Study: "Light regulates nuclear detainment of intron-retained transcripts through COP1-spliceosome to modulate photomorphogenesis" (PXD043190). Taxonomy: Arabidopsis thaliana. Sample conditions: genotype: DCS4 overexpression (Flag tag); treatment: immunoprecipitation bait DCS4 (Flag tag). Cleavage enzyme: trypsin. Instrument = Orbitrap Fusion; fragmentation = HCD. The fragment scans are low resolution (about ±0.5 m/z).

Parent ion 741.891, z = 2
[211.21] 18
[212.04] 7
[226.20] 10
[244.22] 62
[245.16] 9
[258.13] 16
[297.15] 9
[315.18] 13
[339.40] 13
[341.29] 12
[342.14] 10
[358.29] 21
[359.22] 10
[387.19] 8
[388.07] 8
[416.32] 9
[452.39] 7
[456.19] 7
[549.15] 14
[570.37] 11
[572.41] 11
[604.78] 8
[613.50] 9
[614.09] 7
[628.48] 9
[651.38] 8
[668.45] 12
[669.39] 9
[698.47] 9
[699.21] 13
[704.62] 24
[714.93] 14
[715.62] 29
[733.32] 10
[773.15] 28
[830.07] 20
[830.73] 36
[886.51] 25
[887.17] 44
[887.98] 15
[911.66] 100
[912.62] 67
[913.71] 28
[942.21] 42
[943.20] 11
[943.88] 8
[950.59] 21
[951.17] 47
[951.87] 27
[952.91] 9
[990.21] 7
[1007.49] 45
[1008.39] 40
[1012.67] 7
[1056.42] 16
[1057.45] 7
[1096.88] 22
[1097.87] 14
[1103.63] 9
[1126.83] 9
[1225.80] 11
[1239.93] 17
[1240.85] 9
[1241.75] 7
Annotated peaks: 244.22 = y2; 358.29 = y3; 570.37 = y5; 911.66 = y8; 1096.88 = y10; 549.15 = y10++; 1225.80 = y11; 613.50 = y11++; 698.47 = y13++; 258.13 = b3; 387.19 = b4; 572.41 = b6; 1012.67 = b10; 1239.93 = b12; 226.20 = y2-H2O; 341.29 = y3-NH3; 668.45 = y6-NH3; 651.38 = b7-H2O; 416.32 = a5; 733.32 = parent-H2O++; 912.62 = y8 isotope; 1097.87 = y10 isotope; 1240.85 = b12 isotope
Suggested sequence: SGIEGKPEDVLNPK
ID confidence: 0.99
Lower-ranked matches: nothing close
Mods: none; Elemental formula: C64H107N17O23; Theoretical neutral mass: 1481.7726 Da; Backbone bonds with an ion: 8 of 13; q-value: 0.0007